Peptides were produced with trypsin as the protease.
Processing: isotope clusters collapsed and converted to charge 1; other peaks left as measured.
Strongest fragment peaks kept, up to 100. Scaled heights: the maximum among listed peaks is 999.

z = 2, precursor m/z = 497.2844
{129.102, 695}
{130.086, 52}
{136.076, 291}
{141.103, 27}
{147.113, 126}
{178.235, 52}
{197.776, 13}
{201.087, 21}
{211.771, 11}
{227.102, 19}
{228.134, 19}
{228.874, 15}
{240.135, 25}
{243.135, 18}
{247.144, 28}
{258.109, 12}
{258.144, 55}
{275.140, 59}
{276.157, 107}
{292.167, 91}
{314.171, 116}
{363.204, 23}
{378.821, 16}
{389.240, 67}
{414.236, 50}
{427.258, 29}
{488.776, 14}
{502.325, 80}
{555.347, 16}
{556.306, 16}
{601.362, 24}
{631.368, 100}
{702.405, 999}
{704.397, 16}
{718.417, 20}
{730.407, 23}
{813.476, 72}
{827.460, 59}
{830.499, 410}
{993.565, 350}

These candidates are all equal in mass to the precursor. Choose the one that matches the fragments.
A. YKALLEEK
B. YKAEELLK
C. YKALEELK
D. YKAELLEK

Candidate D: YKAELLEK. b and y ions matched to peaks: 8 for A, 7 for B, 7 for C and 10 for D.

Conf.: 0.99
Fragment ions: y1-H2O (129.10), y1-NH3 (130.09), imm(Y) (136.08), y1 (147.11), internal AE (201.09), internal EL (243.14), y2-H2O (258.14), b2-NH3 (275.14), y2 (276.16), b2 (292.17), internal AEL (314.17), b3 (363.20), y3 (389.24), internal AELL (427.26), precursor-NH3 2+ (488.78), y4 (502.33), y5 (631.37), y6 (702.41), b6 (718.42), y7-NH3 (813.48), y7 (830.50), precursor (993.57)